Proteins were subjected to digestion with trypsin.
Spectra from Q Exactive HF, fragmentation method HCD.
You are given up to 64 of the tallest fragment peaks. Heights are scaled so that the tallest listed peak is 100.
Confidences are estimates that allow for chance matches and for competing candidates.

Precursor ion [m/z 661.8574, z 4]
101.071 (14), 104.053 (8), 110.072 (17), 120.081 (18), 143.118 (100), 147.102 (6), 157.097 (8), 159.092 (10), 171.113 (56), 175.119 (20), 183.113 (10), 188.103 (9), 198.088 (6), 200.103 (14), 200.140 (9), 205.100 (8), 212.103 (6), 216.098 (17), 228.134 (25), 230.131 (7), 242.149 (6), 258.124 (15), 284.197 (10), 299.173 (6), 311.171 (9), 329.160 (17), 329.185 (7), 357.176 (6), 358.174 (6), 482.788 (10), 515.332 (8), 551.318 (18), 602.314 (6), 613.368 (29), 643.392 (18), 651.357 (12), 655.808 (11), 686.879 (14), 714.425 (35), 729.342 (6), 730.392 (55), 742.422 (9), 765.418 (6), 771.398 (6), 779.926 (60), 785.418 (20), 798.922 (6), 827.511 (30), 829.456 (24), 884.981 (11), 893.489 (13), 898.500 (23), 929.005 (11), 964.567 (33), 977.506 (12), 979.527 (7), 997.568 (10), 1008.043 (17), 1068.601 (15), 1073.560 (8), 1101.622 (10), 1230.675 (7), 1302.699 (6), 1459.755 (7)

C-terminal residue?
R, arginine.

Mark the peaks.
175.119 is y1 +R, 515.332 is y5, 643.392 is y7 +GA, 714.425 is y8 +A, 827.511 is y9 +L, 964.567 is y10 +H, 482.788 is y10 2+, 1101.622 is y11 +H, 551.318 is y11 2+, 1230.675 is y12 +E, 651.357 is y13 2+ +A, 686.879 is y14 2+ +A, 730.392 is y15 2+ +S, 779.926 is y16 2+ +V, 829.456 is y17 2+ +V, 893.489 is y18 2+ +Q, 929.005 is y19 2+ +A, 979.527 is y20 2+ +T, 1008.043 is y21 2+ +G, 1073.560 is y22 2+ +M, 171.113 is b2 +AV, 284.197 is b3 +L, 884.981 is y18-NH3 2+, 143.118 is a2, 188.103 is internal-NT-CO, 198.088 is internal-NT-H2O, 200.103 is internal-AQ, 200.140 is internal-LN-CO, 216.098 is internal-NT, 228.134 is internal-LN, 242.149 is internal-LAG, 299.173 is internal-AQV, 358.174 is internal-GTAQ, 101.071 is imm(Q), 104.053 is imm(M), 110.072 is imm(H)

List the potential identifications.
1. AVLNTMGTAQVVSAAEHHLAGAGALVR - 0.99